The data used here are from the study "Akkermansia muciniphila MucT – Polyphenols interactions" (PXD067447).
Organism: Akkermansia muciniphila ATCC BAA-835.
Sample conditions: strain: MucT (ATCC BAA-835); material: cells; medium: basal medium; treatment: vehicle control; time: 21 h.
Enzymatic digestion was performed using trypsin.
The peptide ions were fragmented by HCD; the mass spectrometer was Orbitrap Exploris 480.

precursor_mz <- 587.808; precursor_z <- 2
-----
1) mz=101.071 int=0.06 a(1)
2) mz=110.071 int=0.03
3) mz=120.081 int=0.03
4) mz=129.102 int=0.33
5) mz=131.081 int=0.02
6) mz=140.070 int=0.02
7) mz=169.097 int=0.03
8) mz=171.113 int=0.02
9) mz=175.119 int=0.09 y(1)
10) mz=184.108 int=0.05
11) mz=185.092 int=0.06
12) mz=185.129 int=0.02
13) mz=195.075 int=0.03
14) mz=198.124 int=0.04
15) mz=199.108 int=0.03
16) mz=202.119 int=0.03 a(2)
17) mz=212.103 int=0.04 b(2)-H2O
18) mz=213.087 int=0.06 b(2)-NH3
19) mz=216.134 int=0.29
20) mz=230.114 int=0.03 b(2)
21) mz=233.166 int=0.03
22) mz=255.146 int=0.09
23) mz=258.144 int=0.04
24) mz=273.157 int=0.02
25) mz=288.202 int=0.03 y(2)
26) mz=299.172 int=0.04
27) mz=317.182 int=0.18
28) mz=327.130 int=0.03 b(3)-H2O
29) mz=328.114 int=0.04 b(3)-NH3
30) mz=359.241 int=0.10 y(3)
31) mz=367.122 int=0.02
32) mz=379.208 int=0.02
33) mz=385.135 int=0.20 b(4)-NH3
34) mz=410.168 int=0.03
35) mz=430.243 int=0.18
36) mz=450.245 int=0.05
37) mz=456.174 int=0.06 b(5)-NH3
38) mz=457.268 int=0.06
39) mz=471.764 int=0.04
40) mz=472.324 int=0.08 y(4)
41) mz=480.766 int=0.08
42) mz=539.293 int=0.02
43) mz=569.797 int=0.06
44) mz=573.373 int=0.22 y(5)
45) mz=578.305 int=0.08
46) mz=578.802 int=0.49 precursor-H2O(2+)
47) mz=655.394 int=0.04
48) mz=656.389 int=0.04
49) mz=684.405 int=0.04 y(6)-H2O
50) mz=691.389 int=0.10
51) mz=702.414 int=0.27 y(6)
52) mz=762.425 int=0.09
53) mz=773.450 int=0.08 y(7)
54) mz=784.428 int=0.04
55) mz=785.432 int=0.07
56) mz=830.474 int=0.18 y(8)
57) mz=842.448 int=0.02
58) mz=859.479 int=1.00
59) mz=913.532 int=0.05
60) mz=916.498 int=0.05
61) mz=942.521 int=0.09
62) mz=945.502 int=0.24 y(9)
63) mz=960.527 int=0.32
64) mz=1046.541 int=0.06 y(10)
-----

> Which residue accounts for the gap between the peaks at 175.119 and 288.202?
Delta = 113.083; match: leucine or isoleucine (L/I) (residue mass 113.084).

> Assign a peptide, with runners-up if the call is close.
QTDGAETIALR - very high
Likely co-fragmented peptide: SKTPALQAFGR, charge 2, m/z 588.33; its peaks: 216.134 (b(2)); 317.182 (b(3)); 379.208 (y(3)); 450.245 (y(4)); 578.305 (y(5)); 691.389 (y(6)); 762.425 (y(7)); 859.479 (y(8)); 960.527 (y(9))